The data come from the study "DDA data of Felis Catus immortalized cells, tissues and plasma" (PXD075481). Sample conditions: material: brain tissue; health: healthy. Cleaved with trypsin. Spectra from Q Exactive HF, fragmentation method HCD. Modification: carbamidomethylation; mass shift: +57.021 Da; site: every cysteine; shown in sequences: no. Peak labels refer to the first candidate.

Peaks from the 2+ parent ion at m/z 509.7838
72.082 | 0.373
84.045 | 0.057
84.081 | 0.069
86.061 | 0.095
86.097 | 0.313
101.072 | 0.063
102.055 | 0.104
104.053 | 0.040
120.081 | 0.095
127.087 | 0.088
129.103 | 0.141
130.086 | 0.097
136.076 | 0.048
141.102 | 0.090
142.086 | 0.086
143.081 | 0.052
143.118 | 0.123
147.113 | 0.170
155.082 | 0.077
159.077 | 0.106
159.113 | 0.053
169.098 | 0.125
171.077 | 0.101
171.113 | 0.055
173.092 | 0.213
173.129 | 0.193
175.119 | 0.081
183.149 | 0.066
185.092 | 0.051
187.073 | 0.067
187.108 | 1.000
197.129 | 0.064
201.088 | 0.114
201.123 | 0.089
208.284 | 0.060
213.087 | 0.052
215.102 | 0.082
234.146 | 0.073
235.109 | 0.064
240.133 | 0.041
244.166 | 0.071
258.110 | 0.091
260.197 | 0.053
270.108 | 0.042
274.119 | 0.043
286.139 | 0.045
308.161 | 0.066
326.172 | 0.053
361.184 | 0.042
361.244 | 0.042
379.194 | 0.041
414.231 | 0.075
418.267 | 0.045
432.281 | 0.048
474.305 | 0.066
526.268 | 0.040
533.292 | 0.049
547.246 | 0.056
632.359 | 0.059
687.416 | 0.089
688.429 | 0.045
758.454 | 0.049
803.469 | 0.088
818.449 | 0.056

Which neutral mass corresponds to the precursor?
Neutral mass: 1017.553 Da; formula: (m/z − 1.00728) × 2.

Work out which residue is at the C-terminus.
Lysine, i.e. K.

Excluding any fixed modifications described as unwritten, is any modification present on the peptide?
None.

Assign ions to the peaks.
y1 +K at 147.113, y2 +S at 234.146, y4 +AL at 418.267, y5 +D at 533.292, y6 +V at 632.359, y8 +SV at 818.449, b2 +AE at 201.088, y1-18 at 129.103, y1-17 at 130.086, b3-18 at 270.108, a2 at 173.092, int VDA at 286.139, V immonium at 72.082, E-18 immonium at 84.045, K-17 immonium at 84.081, L/I immonium at 86.097, E immonium at 102.055

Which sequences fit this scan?
#1 AESVVDALSK, probability 90%

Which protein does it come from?
Saccharopine dehydrogenase (NAD(+), L-glutamate-forming) (AASS, A0ABI7W0N0), residues 884 to 893.